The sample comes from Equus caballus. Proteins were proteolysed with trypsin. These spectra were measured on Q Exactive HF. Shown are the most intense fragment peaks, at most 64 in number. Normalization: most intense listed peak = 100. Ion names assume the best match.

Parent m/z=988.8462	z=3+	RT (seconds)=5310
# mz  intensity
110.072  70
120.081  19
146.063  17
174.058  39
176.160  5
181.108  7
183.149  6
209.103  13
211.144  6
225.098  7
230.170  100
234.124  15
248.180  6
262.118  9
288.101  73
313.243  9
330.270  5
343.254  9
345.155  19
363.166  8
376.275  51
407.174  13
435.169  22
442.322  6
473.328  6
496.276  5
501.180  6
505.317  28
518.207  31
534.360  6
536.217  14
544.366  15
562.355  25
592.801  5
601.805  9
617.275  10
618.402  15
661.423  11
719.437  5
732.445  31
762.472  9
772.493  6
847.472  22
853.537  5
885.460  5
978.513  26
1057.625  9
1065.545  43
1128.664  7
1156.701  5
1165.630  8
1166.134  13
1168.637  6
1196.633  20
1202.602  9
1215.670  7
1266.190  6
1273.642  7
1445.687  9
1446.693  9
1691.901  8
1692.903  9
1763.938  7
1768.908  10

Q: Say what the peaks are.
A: 376.275 (y_1+ +K[TMT6plex]), 505.317 (y_2+ +E), 618.402 (y_3+ +L), 732.445 (y_4+ +N), 847.472 (y_5+ +D), 978.513 (y_6+ +M), 1065.545 (y_7+ +S), 1202.602 (y_8+ +H), 601.805 (y_8++), 1273.642 (y_9+ +A), 1445.687 (y_11+ +GD), 1768.908 (y_14+ +PLL), 1165.630 (y_17++ +GFK[TMT6plex]), 174.058 (b_1+ +[Acetyl]-M), 288.101 (b_2+ +N), 435.169 (b_3+ +F), 536.217 (b_4+ +T), 1196.633 (b_8+), 1691.901 (b_13+), 592.801 (y_8-H2O++), 518.207 (b_4-H2O+), 617.275 (b_5-H2O+), 146.063 (a_1+), 407.174 (a_3+), 1168.637 (a_8+), 181.108 (int. AH-CO), 183.149 (int. PL-CO), 209.103 (int. AH), 211.144 (int. PL), 225.098 (int. HS), 234.124 (int. NF-CO), 262.118 (int. NF), 345.155 (int. NFT-H2O), 363.166 (int. NFT), 496.276 (int. PLLGD), 562.355 (int. GFK[TMT6plex]), 661.423 (int. VGFK[TMT6plex]), 110.072 (imm H), 120.081 (imm F), 230.170 (tag ion), 1166.134 (y_17++ isotope), 1446.693 (y_11+ isotope), 1692.903 (b_13+ isotope)

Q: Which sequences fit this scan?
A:
- [Acetyl]-MNFTVGFK[TMT6plex]PLLGDAHSMDNLEK[TMT6plex] 99%

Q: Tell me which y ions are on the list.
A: y1, y2, y3, y4, y5, y6, y7, y8, y9, y11, y14 and y17.

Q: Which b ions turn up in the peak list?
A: b1, b2, b3, b4, b8 and b13.